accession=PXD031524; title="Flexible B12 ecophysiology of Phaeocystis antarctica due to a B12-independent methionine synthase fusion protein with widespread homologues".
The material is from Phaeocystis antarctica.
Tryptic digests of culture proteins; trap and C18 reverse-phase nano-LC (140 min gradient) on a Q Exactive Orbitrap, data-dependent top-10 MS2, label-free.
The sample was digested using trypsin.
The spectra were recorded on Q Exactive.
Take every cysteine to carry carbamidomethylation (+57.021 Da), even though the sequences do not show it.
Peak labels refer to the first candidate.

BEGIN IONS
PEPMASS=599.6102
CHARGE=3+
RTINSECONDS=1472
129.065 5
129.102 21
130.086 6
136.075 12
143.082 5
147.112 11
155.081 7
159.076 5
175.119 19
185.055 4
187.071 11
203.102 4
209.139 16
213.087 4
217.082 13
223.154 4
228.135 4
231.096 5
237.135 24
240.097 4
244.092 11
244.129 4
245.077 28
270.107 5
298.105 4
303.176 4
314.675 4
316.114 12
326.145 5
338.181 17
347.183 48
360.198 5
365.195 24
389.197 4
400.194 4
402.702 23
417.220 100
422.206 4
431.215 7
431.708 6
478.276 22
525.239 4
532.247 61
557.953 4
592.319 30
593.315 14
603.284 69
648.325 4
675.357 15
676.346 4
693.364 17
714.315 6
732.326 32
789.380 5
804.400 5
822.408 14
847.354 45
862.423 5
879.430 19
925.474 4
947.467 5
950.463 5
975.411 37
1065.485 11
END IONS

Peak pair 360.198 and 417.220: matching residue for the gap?
The residue matching the gap of 57.022 is glycine (G), residue mass 57.021.

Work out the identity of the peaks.
129.065 -> internal GA | 159.076 -> internal EG-CO | 175.119 -> y1 | 187.071 -> internal EG | 203.102 -> internal TE-CO | 209.139 -> a2 | 213.087 -> internal TE-H2O | 217.082 -> internal DE-CO | 228.135 -> internal VQ | 231.096 -> internal TE | 237.135 -> b2 | 244.092 -> internal GAD | 245.077 -> internal DE | 303.176 -> y2 | 316.114 -> internal ADE | 338.181 -> b6-H2O++ | 347.183 -> b6++ | 360.198 -> y3 | 365.195 -> b3 | 400.194 -> y4-NH3 | 402.702 -> b7-H2O++ | 417.220 -> y4 | 431.215 -> b8-H2O++ | 431.708 -> b8-NH3++ | 478.276 -> b4 | 532.247 -> y5 | 592.319 -> b5 | 603.284 -> y6 | 675.357 -> b6-H2O | 676.346 -> b6-NH3 | 693.364 -> b6 | 714.315 -> y7-H2O | 732.326 -> y7 | 804.400 -> b7-H2O | 822.408 -> b7 | 847.354 -> y8 | 879.430 -> b8 | 950.463 -> b9 | 975.411 -> y10 | 1065.485 -> b10

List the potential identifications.
HVQLNTEGADEADGGQR
Probability: 99%